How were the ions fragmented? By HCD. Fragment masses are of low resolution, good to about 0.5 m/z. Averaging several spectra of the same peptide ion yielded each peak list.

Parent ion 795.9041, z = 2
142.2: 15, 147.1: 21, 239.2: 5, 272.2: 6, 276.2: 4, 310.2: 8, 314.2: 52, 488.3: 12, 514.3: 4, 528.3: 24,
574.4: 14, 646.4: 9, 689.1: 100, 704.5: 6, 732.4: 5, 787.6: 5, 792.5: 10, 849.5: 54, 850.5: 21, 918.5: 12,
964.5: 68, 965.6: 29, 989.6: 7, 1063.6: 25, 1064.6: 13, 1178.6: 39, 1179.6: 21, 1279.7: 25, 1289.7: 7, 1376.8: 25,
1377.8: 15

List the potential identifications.
- ITPTDVDGFADALQK (0.99)

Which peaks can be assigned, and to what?
147.1 = y1, 574.4 = y5, 792.5 = y7, 849.5 = y8, 964.5 = y9, 1063.6 = y10, 1178.6 = y11, 1279.7 = y12, 1376.8 = y13, 689.1 = y13++, 528.3 = b5, 918.5 = a9, 989.6 = a10, 850.5 = y8 M+1, 965.6 = y9 M+1, 1064.6 = y10 M+1, 1179.6 = y11 M+1, 1377.8 = y13 M+1

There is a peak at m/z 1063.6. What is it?
The ion y10 gives the peak at m/z 1063.6; it corresponds to the last 10 residues (VDGFADALQK), charge 1+.

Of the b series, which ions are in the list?
b5.